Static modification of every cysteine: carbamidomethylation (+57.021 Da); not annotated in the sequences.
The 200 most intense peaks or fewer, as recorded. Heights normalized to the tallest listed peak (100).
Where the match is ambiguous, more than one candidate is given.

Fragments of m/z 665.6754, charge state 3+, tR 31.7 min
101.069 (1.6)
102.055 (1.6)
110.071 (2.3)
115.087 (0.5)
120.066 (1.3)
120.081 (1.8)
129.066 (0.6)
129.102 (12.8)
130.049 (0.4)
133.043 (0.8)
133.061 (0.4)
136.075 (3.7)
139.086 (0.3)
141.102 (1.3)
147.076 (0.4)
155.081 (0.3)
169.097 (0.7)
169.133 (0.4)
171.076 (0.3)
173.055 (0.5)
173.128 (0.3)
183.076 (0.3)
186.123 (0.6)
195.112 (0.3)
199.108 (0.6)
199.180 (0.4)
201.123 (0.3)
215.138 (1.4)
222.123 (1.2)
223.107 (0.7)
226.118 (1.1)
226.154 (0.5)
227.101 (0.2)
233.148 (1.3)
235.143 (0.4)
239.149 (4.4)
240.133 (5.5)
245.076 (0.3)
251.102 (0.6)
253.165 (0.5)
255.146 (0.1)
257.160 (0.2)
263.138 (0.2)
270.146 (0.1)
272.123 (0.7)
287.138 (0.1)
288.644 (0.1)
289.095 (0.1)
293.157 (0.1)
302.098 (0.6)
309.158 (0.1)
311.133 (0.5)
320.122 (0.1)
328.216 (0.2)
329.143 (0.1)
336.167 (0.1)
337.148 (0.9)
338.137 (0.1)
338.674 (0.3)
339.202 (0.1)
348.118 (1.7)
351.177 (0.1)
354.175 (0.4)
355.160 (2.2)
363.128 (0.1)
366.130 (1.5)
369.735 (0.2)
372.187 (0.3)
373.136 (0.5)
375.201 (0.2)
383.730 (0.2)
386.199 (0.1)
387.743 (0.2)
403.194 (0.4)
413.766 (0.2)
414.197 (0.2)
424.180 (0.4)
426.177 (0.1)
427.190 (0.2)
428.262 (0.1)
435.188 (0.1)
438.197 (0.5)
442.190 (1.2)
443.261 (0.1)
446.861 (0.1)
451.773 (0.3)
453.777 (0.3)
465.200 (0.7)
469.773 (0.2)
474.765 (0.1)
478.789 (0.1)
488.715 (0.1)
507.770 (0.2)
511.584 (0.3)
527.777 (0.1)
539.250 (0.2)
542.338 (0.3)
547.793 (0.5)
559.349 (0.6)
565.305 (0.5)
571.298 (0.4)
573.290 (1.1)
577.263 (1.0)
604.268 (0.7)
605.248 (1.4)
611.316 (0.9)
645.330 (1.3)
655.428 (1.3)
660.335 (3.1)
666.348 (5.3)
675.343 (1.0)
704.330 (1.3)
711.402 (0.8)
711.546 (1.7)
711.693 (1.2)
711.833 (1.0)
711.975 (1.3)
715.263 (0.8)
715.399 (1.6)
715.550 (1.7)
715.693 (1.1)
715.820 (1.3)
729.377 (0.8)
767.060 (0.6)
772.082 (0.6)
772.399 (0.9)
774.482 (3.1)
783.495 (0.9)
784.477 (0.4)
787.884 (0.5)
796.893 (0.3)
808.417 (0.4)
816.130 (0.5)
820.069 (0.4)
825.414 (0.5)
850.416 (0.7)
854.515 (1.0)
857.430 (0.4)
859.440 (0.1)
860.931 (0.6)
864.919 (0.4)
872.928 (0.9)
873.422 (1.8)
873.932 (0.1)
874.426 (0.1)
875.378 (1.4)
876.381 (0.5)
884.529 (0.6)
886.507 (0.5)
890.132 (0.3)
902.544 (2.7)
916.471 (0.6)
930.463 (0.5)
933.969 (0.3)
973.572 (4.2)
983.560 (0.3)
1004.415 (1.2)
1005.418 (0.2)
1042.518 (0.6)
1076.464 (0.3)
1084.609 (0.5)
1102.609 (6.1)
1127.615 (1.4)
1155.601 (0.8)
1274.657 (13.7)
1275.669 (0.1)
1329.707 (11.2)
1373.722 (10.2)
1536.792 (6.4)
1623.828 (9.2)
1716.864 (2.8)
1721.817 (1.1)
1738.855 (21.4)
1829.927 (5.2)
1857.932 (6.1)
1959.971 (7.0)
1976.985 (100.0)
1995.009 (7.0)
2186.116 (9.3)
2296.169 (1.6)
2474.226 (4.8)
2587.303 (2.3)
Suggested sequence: QKDSYVGDEAQSKRGILT (99%)
PTMs: none
Calculated mass: 1994.0069 Da
Mass error: -1.3 ppm
Intensity explained: 38%
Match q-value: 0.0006
Precursor neutral mass: 1994.004 Da
Residues whose order the peaks leave open: G7-D8, S12-K13, G15-I16
Labelled peaks:
m/z 101.069: a1
m/z 102.055: y1-H2O
m/z 120.066: y1
m/z 120.081: b2-H2O++
m/z 136.075: immonium Y
m/z 215.138: y2-H2O
m/z 233.148: y2
m/z 239.149: b2-H2O
m/z 240.133: b2-NH3
m/z 257.160: b2
m/z 272.123: VGD internal
m/z 302.098: GDE internal
m/z 311.133: EAQ-H2O internal
m/z 328.216: y3-H2O
m/z 329.143: EAQ internal
m/z 348.118: DSY-H2O internal
m/z 354.175: b3-H2O
m/z 355.160: b3-NH3
m/z 366.130: DSY internal
m/z 372.187: b3
m/z 373.136: GDEA internal
m/z 387.743: y7++
m/z 435.188: YVGD internal
m/z 438.197: b8-H2O++
m/z 442.190: b4-NH3
m/z 443.261: y8-NH3++
m/z 451.773: y8++
m/z 559.349: y5
m/z 604.268: b5-H2O
m/z 605.248: b5-NH3
m/z 704.330: b6-NH3
m/z 774.482: y7
m/z 787.884: b14-H2O++
m/z 796.893: b14++
m/z 860.931: y16-H2O++
m/z 872.928: b16-H2O++
m/z 873.422: b16-NH3++
m/z 875.378: b8-H2O
m/z 876.381: b8-H2O isotope
m/z 884.529: y8-H2O
m/z 902.544: y8
m/z 933.969: y17++
m/z 973.572: y9
m/z 1004.415: b9-H2O
m/z 1005.418: b9-H2O isotope
m/z 1076.464: b10-NH3
m/z 1084.609: y10-H2O
m/z 1102.609: y10
m/z 1274.657: y12
m/z 1275.669: y12 isotope
m/z 1373.722: y13
m/z 1536.792: y14
m/z 1623.828: y15
m/z 1721.817: y16-NH3
m/z 1738.855: y16
m/z 1857.932: b17-H2O
m/z 1995.009: precursor

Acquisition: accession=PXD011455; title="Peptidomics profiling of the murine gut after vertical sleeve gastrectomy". The sample material stems from Mus musculus. The sample: extract: 80% acetonitrile supernatant, HLB solid phase extraction, reduced and alkylated peptides. Protease treatment was omitted before the peptides were measured. Instrument for these spectra: Q Exactive.